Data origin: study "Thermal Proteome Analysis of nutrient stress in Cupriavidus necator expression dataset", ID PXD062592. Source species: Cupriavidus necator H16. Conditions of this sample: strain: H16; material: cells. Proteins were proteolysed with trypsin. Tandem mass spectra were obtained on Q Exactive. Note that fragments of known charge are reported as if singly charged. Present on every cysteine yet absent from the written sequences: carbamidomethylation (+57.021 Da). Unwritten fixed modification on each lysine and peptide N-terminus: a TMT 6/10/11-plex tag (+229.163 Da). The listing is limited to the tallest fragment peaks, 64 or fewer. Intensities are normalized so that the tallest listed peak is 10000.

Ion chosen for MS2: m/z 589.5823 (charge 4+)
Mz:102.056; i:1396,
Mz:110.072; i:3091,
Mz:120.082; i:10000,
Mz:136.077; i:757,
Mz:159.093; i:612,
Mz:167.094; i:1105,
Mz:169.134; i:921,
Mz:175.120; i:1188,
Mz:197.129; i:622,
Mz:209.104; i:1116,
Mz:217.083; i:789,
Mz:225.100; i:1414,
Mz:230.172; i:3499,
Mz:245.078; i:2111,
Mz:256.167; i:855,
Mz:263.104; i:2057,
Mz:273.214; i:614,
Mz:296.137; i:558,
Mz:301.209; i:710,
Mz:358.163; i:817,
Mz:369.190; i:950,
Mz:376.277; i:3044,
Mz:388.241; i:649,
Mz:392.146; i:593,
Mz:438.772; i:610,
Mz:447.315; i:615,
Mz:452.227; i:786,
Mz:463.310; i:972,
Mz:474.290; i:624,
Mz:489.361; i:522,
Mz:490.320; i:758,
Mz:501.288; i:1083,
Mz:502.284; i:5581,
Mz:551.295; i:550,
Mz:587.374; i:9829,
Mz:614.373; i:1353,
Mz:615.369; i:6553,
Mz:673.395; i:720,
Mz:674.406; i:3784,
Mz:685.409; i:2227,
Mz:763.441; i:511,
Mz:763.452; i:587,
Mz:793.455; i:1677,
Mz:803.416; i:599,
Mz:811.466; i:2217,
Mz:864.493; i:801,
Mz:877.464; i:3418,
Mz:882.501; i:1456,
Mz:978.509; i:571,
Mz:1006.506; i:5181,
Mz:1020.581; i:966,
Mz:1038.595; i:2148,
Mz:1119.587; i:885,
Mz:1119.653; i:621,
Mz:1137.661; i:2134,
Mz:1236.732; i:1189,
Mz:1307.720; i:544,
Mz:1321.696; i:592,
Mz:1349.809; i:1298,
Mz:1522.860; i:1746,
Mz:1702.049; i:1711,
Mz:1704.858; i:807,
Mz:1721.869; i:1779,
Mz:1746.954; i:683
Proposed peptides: {"ASNIFDELVVGVAHSPNK": "99%"}
Modified residues: only the fixed ones; Molecular formula: C100[13C]8H173N25[15N]2O31; Monoisotopic mass: 2354.3000 Da; Explained intensity: 77%; Bond coverage: 15 of 17; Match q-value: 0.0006; Organism: Cupriavidus necator; Precursor neutral mass: 2354.300 Da
Labelled peaks: y_1 = 376.277 | y_2 = 490.320 | y_3 = 587.374 | y_4 = 674.406 | y_5 = 811.466 | y_6 = 882.501 | y_8 = 1038.595 | y_9 = 1137.661 | y_10 = 1236.732 | y_11 = 1349.809 | b_1 = 301.209 | b_2 = 388.241 | b_3 = 502.284 | b_4 = 615.369 | b_6 = 877.464 | b_7 = 1006.506 | b_8 = 1119.587 | y_5-H2O = 793.455 | y_6-H2O = 864.493 | y_8-H2O = 1020.581 | y_9-H2O = 1119.653 | a_1 = 273.214 | a_3 = 474.290 | a_7 = 978.509 | internal-AH = 209.104 | internal-DE-CO = 217.083 | internal-HS = 225.100 | internal-DE = 245.078 | internal-VVG = 256.167 | internal-FD = 263.104 | internal-AHS = 296.137 | internal-DEL = 358.163 | internal-FDE = 392.146 | immonium E = 102.056 | immonium H = 110.072 | immonium F = 120.082 | tag ion = 230.172